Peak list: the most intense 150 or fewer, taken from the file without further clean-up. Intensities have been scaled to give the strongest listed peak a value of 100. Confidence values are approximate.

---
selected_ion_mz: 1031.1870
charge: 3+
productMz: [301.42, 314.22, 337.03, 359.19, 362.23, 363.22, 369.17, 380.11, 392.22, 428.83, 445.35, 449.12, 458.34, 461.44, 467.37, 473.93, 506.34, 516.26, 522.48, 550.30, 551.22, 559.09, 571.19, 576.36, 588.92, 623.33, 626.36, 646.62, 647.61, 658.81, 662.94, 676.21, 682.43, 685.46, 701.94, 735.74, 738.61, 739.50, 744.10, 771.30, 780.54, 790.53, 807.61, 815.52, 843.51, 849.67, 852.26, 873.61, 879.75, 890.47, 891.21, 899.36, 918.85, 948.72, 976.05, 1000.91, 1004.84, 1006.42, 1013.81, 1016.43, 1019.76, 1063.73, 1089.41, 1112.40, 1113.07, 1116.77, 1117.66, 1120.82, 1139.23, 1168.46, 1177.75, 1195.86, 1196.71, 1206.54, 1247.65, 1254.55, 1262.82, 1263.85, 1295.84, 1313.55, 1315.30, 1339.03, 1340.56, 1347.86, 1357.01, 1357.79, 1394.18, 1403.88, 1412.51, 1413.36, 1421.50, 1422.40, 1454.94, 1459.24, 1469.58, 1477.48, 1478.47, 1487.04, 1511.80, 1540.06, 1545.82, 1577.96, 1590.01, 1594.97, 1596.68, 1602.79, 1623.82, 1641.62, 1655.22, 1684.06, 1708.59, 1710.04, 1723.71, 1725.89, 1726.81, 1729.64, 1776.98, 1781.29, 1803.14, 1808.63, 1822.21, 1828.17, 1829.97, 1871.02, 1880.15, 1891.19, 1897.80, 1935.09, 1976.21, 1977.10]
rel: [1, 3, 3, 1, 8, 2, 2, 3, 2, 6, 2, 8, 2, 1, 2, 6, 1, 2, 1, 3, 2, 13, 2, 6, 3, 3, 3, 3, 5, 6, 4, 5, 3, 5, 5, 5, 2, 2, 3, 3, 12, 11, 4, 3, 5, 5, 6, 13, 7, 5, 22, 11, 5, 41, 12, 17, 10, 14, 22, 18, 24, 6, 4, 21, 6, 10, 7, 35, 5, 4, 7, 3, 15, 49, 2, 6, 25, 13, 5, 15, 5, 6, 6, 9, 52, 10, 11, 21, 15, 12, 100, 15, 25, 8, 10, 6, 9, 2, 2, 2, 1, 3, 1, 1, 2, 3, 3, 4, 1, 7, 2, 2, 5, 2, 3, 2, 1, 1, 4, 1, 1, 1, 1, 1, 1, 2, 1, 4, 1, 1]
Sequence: HIESTNGINDDDVIVTHDAVR(+10.01)PFLTHR(+10.01) (99%)
Modifications: a heavy SILAC label on R21 and a heavy SILAC label on R27; Molecular formula: C120[13C]12H207N33[15N]8O44; Calculated monoisotopic mass: 3090.5386 Da; Precursor mass error: +0.2 ppm; Matched intensity: 41%; Observed mass: 3090.539 Da
Matched peaks: 780.54 -> y6+, 473.93 -> y7++, 1116.77 -> y9+, 559.09 -> y9++, 891.21 -> y15++, 948.72 -> y16++, 1006.42 -> y17++, 1120.82 -> y19++, 1262.82 -> y22++, 1313.55 -> y23++, 1357.01 -> y24++, 1421.50 -> y25++, 380.11 -> b3+, 682.43 -> b6+, 852.26 -> b8+, 1723.71 -> b16+, 1347.86 -> y24-H2O++, 362.23 -> b3-H2O+, 449.12 -> b4-H2O+, 550.30 -> b5-H2O+, 1412.51 -> y25-H2O++ or y25-NH3++, 1469.58 -> y12+ or y26-NH3++, 363.22 -> b3-H2O+ isotope, 551.22 -> b5-H2O+ isotope, 1117.66 -> y9+ isotope

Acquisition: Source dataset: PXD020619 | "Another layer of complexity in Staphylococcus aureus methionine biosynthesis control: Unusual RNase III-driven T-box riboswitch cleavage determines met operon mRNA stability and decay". This one is from Staphylococcus aureus subsp. aureus str. Newman. Conditions of this sample: strain: Newman; material: cells; medium: chemically defined medium without methionine; treatment: methionine addition after methionine deprivation; dose: 10 mM methionine. The peptides result from digestion with trypsin. Fragment masses are of low resolution, good to about 0.5 m/z.